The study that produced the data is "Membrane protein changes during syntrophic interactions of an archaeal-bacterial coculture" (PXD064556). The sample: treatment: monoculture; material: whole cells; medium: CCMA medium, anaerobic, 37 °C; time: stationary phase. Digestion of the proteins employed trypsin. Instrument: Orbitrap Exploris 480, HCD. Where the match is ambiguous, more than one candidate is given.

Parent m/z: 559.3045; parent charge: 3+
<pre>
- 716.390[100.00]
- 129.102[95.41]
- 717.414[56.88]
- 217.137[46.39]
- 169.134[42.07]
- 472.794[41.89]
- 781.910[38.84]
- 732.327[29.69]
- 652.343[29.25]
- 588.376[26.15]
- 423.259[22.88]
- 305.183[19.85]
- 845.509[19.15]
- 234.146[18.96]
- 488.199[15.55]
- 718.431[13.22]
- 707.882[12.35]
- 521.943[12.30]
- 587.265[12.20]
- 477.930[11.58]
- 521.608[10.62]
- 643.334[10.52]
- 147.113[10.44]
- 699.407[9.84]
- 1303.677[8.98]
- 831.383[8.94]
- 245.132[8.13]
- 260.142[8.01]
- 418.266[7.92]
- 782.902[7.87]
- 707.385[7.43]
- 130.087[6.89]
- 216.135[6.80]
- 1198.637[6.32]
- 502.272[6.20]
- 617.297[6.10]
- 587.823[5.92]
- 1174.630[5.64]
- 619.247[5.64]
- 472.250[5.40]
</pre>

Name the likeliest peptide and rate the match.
{"LMKEDDVKEGLIASK": "firm"}

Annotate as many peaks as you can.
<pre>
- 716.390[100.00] y13^2
- 129.102[95.41] y1-H2O
- 717.414[56.88] y7
- 217.137[46.39] a2
- 169.134[42.07] none
- 472.794[41.89] y9^2
- 781.910[38.84] y14^2
- 732.327[29.69] b6
- 652.343[29.25] y12^2
- 588.376[26.15] y6
- 423.259[22.88] y8^2
- 305.183[19.85] y3
- 845.509[19.15] y8
- 234.146[18.96] y2
- 488.199[15.55] internal KEDD
- 718.431[13.22] none
- 707.882[12.35] y13-NH3^2
- 521.943[12.30] y14^3 isotope
- 587.265[12.20] none
- 477.930[11.58] y13^3
- 521.608[10.62] y14^3
- 643.334[10.52] y12-H2O^2
- 147.113[10.44] y1
- 699.407[9.84] y7-H2O
- 1303.677[8.98] y12
- 831.383[8.94] none
- 245.132[8.13] b2
- 260.142[8.01] internal MK
- 418.266[7.92] y4
- 782.902[7.87] none
- 707.385[7.43] y13-H2O^2
- 130.087[6.89] y1-NH3
- 216.135[6.80] y2-H2O
- 1198.637[6.32] none
- 502.272[6.20] b4
- 617.297[6.10] b5
- 587.823[5.92] y11^2
- 1174.630[5.64] y11
- 619.247[5.64] none
- 472.250[5.40] none
</pre>